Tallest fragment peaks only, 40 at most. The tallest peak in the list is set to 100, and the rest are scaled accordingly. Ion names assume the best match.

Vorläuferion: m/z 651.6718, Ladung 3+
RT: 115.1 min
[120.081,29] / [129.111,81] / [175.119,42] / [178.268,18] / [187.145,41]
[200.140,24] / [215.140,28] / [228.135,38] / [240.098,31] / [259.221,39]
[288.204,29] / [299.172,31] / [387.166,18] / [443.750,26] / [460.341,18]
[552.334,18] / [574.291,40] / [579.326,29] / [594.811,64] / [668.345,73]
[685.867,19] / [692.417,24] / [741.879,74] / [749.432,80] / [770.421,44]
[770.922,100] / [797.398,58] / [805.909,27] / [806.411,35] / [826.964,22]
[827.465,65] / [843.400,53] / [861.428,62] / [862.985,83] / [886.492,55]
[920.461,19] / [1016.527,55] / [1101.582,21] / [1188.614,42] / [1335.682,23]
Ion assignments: y1 175.119, y4 579.326, y6 749.432, y7 886.492, y7++ 443.750, y9 1101.582, y10 1188.614, y10++ 594.811, y11 1335.682, y11++ 668.345, y12++ 741.879, y13++ 805.909, y15++ 920.461, b2 215.140, y13-NH3++ 797.398, y14-NH3++ 861.428, a2 187.145, int. GIQ 299.172, Imm-F 120.081, y13++ isotope 806.411
Peptide call: LTQQFFSSQHGIQLYR
Chance of being right: 0.99
Modified residues: none | Monoisotopic mass: 1951.9904 Da | Mass error: +1.6 ppm | Explained intensity: 51% | Cleavages seen: 11 of 15 | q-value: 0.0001 | Species: Rhizobium etli | Neutral mass: 1951.994 Da | Residues whose order the peaks leave open: S8-Q9, G11-I12, Q13-Y15

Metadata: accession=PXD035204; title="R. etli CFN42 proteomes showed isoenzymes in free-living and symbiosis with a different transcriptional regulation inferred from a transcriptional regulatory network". Organism of origin: Rhizobium etli CFN 42. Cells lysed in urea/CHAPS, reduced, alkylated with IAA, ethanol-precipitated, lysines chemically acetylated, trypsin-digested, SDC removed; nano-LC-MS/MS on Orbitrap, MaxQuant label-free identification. Recorded for this sample: strain: CFN42; material: free-living cells; setting: free-living culture; time: 6 h growth; medium: minimal medium with ammonium chloride and succinate. The peptides result from digestion with trypsin. Instrument: LTQ; fragmentation: HCD.